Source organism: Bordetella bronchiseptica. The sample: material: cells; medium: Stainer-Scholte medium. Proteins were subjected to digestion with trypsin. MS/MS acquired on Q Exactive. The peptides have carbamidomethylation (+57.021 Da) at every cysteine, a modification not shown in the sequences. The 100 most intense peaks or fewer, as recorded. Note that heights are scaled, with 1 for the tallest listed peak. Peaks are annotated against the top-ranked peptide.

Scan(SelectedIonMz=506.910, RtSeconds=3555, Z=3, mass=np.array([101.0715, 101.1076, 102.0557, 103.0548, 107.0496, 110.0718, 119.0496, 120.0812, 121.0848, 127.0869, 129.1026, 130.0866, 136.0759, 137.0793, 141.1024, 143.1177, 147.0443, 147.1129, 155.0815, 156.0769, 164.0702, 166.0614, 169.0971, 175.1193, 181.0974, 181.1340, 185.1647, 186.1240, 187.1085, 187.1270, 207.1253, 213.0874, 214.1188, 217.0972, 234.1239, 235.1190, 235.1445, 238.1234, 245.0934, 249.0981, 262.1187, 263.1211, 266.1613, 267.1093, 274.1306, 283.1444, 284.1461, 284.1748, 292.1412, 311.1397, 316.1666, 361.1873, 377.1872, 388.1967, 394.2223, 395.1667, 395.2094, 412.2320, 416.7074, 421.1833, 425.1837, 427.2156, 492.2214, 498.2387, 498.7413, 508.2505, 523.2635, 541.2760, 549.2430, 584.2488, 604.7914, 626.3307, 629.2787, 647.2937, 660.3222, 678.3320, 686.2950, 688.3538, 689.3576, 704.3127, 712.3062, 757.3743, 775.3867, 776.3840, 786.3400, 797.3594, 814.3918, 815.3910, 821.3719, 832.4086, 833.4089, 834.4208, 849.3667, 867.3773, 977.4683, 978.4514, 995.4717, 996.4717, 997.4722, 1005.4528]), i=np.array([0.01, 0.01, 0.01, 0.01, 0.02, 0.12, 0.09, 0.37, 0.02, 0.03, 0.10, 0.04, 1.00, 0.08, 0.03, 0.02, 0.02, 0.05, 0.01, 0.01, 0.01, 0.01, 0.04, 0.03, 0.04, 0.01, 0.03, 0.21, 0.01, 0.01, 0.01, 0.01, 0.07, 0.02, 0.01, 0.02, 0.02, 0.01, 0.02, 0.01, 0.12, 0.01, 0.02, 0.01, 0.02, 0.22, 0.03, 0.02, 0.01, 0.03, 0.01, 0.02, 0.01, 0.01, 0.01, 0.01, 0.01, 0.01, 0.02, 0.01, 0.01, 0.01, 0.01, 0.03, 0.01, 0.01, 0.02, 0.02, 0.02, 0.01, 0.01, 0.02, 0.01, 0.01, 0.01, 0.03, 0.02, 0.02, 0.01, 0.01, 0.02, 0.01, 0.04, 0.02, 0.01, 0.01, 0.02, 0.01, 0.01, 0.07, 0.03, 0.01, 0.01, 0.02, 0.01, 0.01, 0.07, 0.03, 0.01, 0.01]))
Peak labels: 147.1129 = y1 | 284.1748 = y2 | 412.2320 = y3 | 541.2760 = y4 | 678.3320 = y5 | 775.3867 = y6 | 388.1967 = y6++ | 832.4086 = y7 | 416.7074 = y7++ | 995.4717 = y8 | 498.2387 = y8++ | 604.7914 = y10++ | 311.1397 = b2 | 425.1837 = b3 | 978.4514 = b8 | 129.1026 = y1-H2O | 130.0866 = y1-NH3 | 266.1613 = y2-H2O | 394.2223 = y3-H2O | 395.2094 = y3-NH3 | 523.2635 = y4-H2O | 660.3222 = y5-H2O | 757.3743 = y6-H2O | 814.3918 = y7-H2O | 977.4683 = y8-H2O | 283.1444 = a2 | 127.0869 = int. GP-CO | 155.0815 = int. GP | 186.1240 = int. NV-CO | 207.1253 = int. PH-CO | 214.1188 = int. NV | 234.1239 = int. FN-CO | 235.1190 = int. PH | 249.0981 = int. HE-H2O | 262.1187 = int. FN | 267.1093 = int. HE | 292.1412 = int. GPH | 361.1873 = int. FNV | 395.1667 = int. HEQ | 421.1833 = int. GPHE | 492.2214 = int. PHEQ | 629.2787 = int. PHEQH | 101.0715 = Q immonium | 101.1076 = K immonium | 102.0557 = E immonium | 110.0718 = H immonium | 120.0812 = F immonium | 136.0759 = Y immonium | 121.0848 = F immonium 13C | 137.0793 = Y immonium 13C | 187.1270 = int. NV-CO 13C | 263.1211 = int. FN 13C | 284.1461 = a2 13C | 498.7413 = y8++ 13C | 776.3840 = y6 13C | 815.3910 = y7-H2O 13C | 833.4089 = y7 13C | 996.4717 = y8 13C | 997.4722 = y8 13C2
Top hit: YFNVYGPHEQHK (near certain)
PTMs: none
Monoisotopic mass: 1517.7052 Da
Matched intensity: 82%
Backbone bonds with an ion: 10 of 11
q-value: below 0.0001
Order not shown by the fragments: Y1-F2